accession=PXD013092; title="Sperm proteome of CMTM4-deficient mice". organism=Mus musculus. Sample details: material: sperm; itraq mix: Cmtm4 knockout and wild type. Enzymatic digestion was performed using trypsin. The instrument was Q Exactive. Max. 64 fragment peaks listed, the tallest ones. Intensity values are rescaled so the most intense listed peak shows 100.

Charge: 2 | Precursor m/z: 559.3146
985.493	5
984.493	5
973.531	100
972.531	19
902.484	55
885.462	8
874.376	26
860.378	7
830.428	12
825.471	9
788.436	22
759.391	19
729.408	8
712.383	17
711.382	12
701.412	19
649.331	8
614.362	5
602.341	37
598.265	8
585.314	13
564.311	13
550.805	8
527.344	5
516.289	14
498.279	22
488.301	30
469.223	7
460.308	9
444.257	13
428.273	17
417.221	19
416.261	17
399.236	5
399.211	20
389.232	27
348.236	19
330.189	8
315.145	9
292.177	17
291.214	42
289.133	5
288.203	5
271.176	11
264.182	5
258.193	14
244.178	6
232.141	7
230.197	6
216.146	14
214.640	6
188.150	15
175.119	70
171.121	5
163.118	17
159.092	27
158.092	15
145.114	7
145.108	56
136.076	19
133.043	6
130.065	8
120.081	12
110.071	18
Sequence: [iTRAQ4plex]-ANSVWGALR [99%]
Mods: an iTRAQ 4-plex tag on the N-terminus
Molecular formula: C47[13C]3H80N15[15N]O13
Monoisotopic mass: 1116.6162 Da
Error: -1.4 ppm
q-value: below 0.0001
Source protein: Beta-hexosaminidase subunit beta (Hexb, P20060)
Assignments:
145.108 → cleaved tag
158.092 → y1-NH3
159.092 → Imm-W
175.119 → y1
188.150 → a1
216.146 → b1
271.176 → y2-NH3
288.203 → y2
315.145 → int(WGA)
330.189 → b2
399.211 → b3-H2O
399.236 → y4-NH3
416.261 → y4
417.221 → b3
498.279 → b4-H2O
516.289 → b4
550.805 → precursor-NH3++
585.314 → y5-NH3
602.341 → y5
701.412 → y6
759.391 → b6
788.436 → y7
830.428 → b7
885.462 → y8-NH3
902.484 → y8